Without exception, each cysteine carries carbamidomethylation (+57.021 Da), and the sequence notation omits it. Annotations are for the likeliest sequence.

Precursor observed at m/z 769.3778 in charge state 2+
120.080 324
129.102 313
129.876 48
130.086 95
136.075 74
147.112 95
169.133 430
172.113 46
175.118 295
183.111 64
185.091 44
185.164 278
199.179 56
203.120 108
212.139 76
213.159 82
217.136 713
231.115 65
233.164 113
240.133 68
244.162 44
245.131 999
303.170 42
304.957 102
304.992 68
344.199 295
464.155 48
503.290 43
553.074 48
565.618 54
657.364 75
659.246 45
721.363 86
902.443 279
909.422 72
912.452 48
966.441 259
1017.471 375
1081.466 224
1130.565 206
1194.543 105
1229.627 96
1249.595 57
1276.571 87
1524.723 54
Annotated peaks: 245.131 -> b2+, 217.136 -> a2+, 1017.471 -> y10-CH4SO+, 344.199 -> b3+, 175.118 -> y1+, 902.443 -> y9-CH4SO+, 185.164 -> internal-VL-CO, 966.441 -> y9+, 1081.466 -> y10+, 203.120 -> internal-MV-CO, 1194.543 -> y11+, 1229.627 -> y12-CH4SO+, 721.363 -> y6+, 213.159 -> internal-VL, 657.364 -> y6-CH4SO+, 909.422 -> y8+, 231.115 -> internal-MV
Proposed sequence: IMVLDGGMGTM[+15.9949]IQR [95%]
Modifications: oxidation on M11 | Formula: C63H112N18O20S3 | Intensity explained: 61% | Backbone bonds with an ion: 7 of 13 | Protein match: Methionine synthase (Mtr, A6H5Y3) | Observed mass: 1536.741 Da | Stretches of unproven order: I1-M2, G7-M8, G9-Q13

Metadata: The sample was sourced from Mus musculus. The sample: material: male germ cells; fraction: fraction 4. Enzyme used for proteolysis: trypsin. Acquired on Q Exactive HF with HCD.